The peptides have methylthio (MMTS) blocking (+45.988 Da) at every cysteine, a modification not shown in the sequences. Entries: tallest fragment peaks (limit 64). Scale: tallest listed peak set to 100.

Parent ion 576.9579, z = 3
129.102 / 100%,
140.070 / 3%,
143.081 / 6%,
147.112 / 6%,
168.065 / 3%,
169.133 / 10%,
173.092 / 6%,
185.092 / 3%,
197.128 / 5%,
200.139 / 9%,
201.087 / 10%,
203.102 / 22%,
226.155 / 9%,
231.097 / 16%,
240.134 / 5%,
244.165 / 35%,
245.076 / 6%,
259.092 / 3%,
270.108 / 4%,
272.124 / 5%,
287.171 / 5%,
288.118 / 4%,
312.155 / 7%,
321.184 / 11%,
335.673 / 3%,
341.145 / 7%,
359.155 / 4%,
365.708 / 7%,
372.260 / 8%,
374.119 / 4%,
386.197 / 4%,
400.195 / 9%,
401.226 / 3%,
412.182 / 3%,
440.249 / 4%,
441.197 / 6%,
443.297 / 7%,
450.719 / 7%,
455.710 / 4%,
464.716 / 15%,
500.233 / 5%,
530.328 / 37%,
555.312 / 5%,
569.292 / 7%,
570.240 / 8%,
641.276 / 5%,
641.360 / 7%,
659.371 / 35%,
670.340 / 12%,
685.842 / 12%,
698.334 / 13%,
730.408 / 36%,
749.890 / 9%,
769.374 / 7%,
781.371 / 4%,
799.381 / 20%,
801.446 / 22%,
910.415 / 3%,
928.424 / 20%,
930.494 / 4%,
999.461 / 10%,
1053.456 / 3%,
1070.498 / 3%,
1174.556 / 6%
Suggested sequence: TEKPVDEEAAESAKPK - 0.99
Modified residues: none
Chemical formula: C73H121N19O29
Theoretical neutral mass: 1727.8578 Da
Intensity explained: 90%
Bonds covered: 13 of 15
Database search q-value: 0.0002
Precursor neutral mass: 1727.852 Da
Stretches of unproven order: T1-E2, P4-V5
Assignments:
129.102 / 100% (y1-H2O),
140.070 / 3% (?),
143.081 / 6% (int. AA),
147.112 / 6% (y1),
168.065 / 3% (?),
169.133 / 10% (int. PV-CO),
173.092 / 6% (int. EA-CO),
185.092 / 3% (?),
197.128 / 5% (int. PV),
200.139 / 9% (int. AK),
201.087 / 10% (int. EA),
203.102 / 22% (a2),
226.155 / 9% (y2-H2O),
231.097 / 16% (b2),
240.134 / 5% (?),
244.165 / 35% (y2),
245.076 / 6% (int. DE),
259.092 / 3% (int. EE),
270.108 / 4% (int. AES-H2O),
272.124 / 5% (int. EAA),
287.171 / 5% (int. SAK),
288.118 / 4% (int. AES),
312.155 / 7% (int. PVD),
321.184 / 11% (y6-H2O 2+),
335.673 / 3% (b6 2+),
341.145 / 7% (?),
359.155 / 4% (int. AAES),
365.708 / 7% (y7 2+),
372.260 / 8% (y3),
374.119 / 4% (int. DEE),
386.197 / 4% (?),
400.195 / 9% (b7 2+),
401.226 / 3% (y8 2+),
412.182 / 3% (?),
440.249 / 4% (int. KPVD),
441.197 / 6% (int. PVDE),
443.297 / 7% (y4),
450.719 / 7% (?),
455.710 / 4% (b8-H2O 2+),
464.716 / 15% (b8 2+),
500.233 / 5% (b9 2+),
530.328 / 37% (y5),
555.312 / 5% (b5),
569.292 / 7% (?),
570.240 / 8% (int. PVDEE),
641.276 / 5% (int. PVDEEA),
641.360 / 7% (y6-H2O),
659.371 / 35% (y6),
670.340 / 12% (b6),
685.842 / 12% (y13 2+),
698.334 / 13% (?),
730.408 / 36% (y7),
749.890 / 9% (y14 2+),
769.374 / 7% (?),
781.371 / 4% (b7-H2O),
799.381 / 20% (b7),
801.446 / 22% (y8),
910.415 / 3% (b8-H2O),
928.424 / 20% (b8),
930.494 / 4% (y9),
999.461 / 10% (b9),
1053.456 / 3% (?),
1070.498 / 3% (b10),
1174.556 / 6% (y11)

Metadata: Sample species: Marchantia polymorpha. For digestion, trypsin was used. Instrument: Orbitrap Exploris 480, HCD.